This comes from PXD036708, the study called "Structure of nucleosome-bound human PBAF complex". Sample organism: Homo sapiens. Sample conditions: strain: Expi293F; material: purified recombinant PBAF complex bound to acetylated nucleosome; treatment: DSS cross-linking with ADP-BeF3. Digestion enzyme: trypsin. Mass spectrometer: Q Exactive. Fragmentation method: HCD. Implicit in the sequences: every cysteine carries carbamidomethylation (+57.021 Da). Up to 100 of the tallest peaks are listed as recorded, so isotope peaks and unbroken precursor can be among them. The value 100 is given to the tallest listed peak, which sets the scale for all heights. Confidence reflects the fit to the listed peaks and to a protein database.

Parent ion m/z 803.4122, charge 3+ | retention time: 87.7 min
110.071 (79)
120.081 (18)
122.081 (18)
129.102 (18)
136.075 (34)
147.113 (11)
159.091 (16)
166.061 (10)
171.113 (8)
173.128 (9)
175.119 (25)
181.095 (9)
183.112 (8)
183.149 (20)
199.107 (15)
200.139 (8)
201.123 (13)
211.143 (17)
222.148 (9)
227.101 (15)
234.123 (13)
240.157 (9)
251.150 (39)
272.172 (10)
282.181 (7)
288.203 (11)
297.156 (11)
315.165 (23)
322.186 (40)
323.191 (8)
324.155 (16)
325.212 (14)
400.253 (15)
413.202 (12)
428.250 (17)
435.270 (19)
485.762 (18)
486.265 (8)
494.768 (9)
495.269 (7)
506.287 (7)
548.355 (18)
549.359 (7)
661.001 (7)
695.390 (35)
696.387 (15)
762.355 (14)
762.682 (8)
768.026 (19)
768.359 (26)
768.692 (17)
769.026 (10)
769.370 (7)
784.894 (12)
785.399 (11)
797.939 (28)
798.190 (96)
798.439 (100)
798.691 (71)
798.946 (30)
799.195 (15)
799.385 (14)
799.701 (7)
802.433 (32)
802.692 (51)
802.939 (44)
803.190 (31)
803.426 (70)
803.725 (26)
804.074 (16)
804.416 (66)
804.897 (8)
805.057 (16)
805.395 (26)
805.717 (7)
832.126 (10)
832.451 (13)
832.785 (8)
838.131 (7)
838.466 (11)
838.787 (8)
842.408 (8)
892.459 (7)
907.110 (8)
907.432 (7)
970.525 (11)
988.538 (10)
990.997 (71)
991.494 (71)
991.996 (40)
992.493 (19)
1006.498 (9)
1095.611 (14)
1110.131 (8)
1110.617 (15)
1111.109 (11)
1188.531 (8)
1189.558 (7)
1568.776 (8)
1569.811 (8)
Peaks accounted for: y1 175.12; y2 288.20; y9 1188.53; y13 1568.78; y13(2+) 784.89; y14(2+) 842.41; y17(2+) 991.00; b2 201.12; b3 315.17; b4 428.25; b2-H2O 183.11; b3-H2O 297.16; a2 173.13; a4 400.25; PIA internal 282.18; PTVD internal 413.20; imm. H 110.07; imm. Y 136.08; y13(2+) iso1 785.40; y17(2+) iso1 991.49; y17(2+) iso2 992.00; y17(2+) iso3 992.49
Sequence: LSNLPTVDPIAVCHELYN(-nh3)TIR
Confidence: medium, 70%